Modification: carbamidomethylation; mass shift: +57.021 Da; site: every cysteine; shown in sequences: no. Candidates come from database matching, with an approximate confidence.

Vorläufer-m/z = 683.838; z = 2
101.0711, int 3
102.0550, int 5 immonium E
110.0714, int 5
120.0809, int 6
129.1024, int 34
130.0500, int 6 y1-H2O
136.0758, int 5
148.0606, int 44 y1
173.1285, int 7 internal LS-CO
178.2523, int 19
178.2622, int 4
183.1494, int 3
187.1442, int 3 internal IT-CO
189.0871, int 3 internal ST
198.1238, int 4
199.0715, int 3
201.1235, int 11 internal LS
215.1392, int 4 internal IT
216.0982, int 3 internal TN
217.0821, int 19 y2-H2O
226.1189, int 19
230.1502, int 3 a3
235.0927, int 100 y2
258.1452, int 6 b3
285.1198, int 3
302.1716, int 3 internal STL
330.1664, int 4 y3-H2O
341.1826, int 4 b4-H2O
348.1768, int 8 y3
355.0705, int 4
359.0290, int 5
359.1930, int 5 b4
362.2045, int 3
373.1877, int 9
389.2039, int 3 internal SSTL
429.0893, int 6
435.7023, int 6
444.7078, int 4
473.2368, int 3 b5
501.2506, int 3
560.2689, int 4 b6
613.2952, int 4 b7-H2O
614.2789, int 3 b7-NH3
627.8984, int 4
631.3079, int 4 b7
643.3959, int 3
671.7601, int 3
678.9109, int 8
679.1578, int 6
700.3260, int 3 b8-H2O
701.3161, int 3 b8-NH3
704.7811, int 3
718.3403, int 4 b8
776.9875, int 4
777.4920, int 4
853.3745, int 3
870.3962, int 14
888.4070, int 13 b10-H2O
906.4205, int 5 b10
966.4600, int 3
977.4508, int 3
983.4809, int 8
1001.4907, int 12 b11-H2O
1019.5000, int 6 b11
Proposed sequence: SGITNSASSTLLSE
P(correct): 99%
Mods: none | Formula: C55H95N15O25 | Theoretical neutral mass: 1365.6624 Da | Explained intensity: 59% | Backbone bonds with an ion: 10 of 13 | Source protein: Cell division cycle 5-like protein (CDC5L, Q99459) | Residues: 327-340 | Precursor neutral mass: 1365.661 Da | Order not fixed by the main ion series: S1-I3, S9-T10

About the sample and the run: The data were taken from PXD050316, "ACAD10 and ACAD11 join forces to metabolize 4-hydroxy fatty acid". Sample origin: Homo sapiens. Sample conditions: material: cell lysate affinity pull-down; extract: anti-HA pull-down. For digestion, Glu-C was used. The spectra come from Orbitrap Fusion Lumos, and fragmentation was by HCD.